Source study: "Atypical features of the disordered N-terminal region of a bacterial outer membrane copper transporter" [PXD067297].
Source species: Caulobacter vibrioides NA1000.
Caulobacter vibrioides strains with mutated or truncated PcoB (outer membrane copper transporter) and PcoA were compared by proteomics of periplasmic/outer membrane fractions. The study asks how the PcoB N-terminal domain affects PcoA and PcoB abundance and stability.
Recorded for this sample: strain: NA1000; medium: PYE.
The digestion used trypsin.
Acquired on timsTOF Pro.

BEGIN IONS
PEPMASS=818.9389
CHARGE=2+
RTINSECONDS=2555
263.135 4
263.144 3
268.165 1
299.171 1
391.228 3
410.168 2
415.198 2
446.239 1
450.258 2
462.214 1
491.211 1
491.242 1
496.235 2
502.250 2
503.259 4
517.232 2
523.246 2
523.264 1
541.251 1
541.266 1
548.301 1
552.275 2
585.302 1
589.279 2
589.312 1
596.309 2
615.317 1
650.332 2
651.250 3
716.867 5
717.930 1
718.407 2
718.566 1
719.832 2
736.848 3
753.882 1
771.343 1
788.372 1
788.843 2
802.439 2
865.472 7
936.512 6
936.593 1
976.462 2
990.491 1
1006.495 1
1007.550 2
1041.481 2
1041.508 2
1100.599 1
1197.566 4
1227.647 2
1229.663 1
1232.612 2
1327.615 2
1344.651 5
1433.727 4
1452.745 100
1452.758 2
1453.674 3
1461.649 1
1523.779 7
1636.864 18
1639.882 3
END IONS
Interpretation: LAPQGYAAFGNLSSLK
Reliability: 0.90
Modifications: none
Molecular formula: C75H117N19O22
Theoretical neutral mass: 1635.8621 Da
Precursor mass error: +0.7 ppm
Explained intensity: 56%
Bond coverage: 6 of 15
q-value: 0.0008
Protein's organism: Caulobacter vibrioides
Measured neutral mass: 1635.863 Da
Peptide ends: one end was not made by the enzyme
Fragment assignments:
1452.745 y14
1636.864 precursor
1523.779 y15
865.472 y8
936.512 y9
1007.550 y10
718.407 y7
753.882 y15-NH3²⁺